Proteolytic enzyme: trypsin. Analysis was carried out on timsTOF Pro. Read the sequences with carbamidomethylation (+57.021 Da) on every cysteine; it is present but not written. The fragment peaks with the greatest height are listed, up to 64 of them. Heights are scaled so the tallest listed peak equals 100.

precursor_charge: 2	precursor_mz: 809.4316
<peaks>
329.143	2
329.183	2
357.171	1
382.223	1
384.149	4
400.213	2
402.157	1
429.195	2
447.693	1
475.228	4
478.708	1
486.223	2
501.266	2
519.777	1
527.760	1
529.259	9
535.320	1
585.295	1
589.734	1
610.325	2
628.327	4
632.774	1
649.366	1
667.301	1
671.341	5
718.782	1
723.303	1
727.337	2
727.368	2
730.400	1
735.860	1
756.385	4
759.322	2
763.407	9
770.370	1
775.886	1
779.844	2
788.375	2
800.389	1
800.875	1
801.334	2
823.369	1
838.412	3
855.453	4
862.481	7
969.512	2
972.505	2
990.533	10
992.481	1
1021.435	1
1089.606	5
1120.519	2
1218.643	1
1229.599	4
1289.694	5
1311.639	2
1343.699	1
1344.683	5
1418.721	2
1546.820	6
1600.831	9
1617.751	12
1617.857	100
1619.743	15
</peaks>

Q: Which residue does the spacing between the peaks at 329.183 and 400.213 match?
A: Delta = 71.030; match: alanine (A) (residue mass 71.037).

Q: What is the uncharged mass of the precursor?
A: The value is 1616.849 Da, the product of (m/z − 1.00728) and 2.

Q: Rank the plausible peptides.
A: AKEAEVQVNNFIQK
Reliability: very strong, 99%
Alternative assignments: none found

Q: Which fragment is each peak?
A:
329.18,b3
400.21,b4
429.20,int. EAEV
475.23,int. VNNF
501.27,a5
529.26,b5
535.32,y4
610.33,b6-H2O
628.33,b6
649.37,y5
727.37,b13-H2O 2+
756.39,b7
763.41,y6
855.45,b8
862.48,y7
990.53,y8
1089.61,y9
1218.64,y10
1289.69,y11
1343.70,b12
1418.72,y12
1546.82,y13
1617.86,parent